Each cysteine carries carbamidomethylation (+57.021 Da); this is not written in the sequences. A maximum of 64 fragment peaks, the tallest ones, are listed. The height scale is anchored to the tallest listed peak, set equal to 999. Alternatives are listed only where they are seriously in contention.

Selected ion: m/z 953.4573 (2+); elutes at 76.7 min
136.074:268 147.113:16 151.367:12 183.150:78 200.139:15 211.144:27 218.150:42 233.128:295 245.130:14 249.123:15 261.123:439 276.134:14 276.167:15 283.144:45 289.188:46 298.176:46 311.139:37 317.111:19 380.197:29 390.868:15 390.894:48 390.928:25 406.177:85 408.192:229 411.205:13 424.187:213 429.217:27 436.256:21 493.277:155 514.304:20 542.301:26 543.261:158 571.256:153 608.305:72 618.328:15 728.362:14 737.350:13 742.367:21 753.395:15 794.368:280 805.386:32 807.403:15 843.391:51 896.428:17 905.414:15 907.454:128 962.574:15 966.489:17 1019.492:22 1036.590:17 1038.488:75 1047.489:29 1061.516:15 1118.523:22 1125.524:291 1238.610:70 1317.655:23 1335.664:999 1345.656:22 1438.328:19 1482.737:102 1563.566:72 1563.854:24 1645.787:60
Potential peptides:
* YPYFPISMLGEDGFAAK: 99%
Modified residues: none
Chemical formula: C91H128N18O25S
Mass error: -1.0 ppm
Share of listed intensity explained: 87%
Cleavages seen: 15 of 16
Residues whose order the peaks leave open: Y1-P2
Annotated peaks:
imm. Y	136.074
y1	147.113
internal PI-CO	183.150
y2-H2O	200.139
internal PI	211.144
y2	218.150
a2	233.128
internal FP	245.130
b2	261.123
internal GFA	276.134
internal YF-CO	283.144
y3	289.188
internal PIS	298.176
internal YF	311.139
b3-H2O	406.177
internal PYF	408.192
b3	424.187
internal PISM	429.217
y4	436.256
y5	493.277
internal PISML	542.301
a4	543.261
b4	571.256
y6	608.305
internal PYFPI	618.328
y7	737.350
y8	794.368
y9	907.454
y10	1038.488
y11	1125.524
y12	1238.610
y13-H2O	1317.655
y13	1335.664
y14	1482.737
y15	1645.787

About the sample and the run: Protein cleavage by trypsin. For these measurements the instrument was Q Exactive.